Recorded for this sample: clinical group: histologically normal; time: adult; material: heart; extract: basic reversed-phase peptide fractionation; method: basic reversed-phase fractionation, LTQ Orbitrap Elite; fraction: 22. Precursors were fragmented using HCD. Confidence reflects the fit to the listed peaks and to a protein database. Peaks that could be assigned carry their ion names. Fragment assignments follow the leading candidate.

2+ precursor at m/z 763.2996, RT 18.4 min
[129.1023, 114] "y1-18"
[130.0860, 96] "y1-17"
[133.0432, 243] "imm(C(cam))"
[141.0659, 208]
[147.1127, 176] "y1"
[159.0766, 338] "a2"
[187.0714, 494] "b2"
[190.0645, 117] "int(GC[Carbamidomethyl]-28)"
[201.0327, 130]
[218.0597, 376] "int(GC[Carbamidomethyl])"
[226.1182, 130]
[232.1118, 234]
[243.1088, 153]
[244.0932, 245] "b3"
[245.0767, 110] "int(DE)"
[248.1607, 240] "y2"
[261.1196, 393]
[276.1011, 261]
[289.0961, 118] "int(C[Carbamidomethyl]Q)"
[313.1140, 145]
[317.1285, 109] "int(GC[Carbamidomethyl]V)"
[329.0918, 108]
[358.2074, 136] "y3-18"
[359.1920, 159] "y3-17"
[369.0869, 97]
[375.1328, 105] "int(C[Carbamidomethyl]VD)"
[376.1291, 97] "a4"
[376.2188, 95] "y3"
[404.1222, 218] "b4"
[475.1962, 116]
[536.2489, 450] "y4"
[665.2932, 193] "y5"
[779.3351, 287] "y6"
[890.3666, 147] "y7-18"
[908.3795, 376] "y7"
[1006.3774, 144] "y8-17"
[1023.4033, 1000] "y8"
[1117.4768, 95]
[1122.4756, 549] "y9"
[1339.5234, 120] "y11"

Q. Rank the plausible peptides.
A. GEGC[Carbamidomethyl]VDENEC[Carbamidomethyl]QTK (0.99)

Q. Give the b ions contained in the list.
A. b2, b3 and b4.

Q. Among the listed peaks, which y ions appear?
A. y1, y2, y3, y4, y5, y6, y7, y8, y9 and y11.